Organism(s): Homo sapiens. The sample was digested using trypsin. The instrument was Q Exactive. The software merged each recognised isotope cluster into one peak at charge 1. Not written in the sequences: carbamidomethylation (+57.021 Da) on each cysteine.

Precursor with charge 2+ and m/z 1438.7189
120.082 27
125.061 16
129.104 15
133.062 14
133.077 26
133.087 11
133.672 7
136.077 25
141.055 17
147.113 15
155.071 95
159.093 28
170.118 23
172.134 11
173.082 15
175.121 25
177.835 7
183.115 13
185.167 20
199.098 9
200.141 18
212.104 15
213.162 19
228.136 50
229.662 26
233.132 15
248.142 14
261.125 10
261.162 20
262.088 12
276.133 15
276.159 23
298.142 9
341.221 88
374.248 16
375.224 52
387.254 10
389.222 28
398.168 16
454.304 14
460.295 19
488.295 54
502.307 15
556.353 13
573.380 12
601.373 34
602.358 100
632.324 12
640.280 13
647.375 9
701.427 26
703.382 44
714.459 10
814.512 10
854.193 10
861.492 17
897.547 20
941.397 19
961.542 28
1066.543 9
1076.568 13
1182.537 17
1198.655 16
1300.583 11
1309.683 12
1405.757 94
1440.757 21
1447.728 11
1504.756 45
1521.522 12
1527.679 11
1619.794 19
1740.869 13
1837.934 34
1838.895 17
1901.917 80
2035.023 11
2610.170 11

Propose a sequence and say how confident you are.
- LVQFLLM[Oxidation]NPANDGGQWDM[Oxidation]LVNIVEK (confidence 99%)

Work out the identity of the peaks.
  120.082 F immonium
  129.104 y_1-18
  147.113 y_1
  159.093 W immonium
  185.167 a_2
  213.162 b_2
  276.159 y_2
  341.221 b_3
  374.248 internal-FLL
  375.224 y_3
  389.222 internal-QFL
  398.168 internal-PAND
  460.295 a_4
  488.295 b_4
  502.307 internal-QFLL
  573.380 a_5
  601.373 b_5
  602.358 y_5
  701.427 y_6
  714.459 b_6
  814.512 y_7
  861.492 b_7
  897.547 y_8-64
  961.542 y_8
  1076.568 y_9
  1198.655 y_10-64
  1440.757 y_13-64
  1447.728 y_12
  1504.756 y_13
  1619.794 y_14
  1740.869 y_16-64
  1901.917 y_17

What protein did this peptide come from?
Bleomycin hydrolase (BLMH, Q13867), residues 132 to 156.

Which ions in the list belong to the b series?
b2, b3, b4, b5, b6 and b7.

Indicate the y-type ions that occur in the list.
y1, y2, y3, y5, y6, y7, y8, y9, y12, y13, y14 and y17.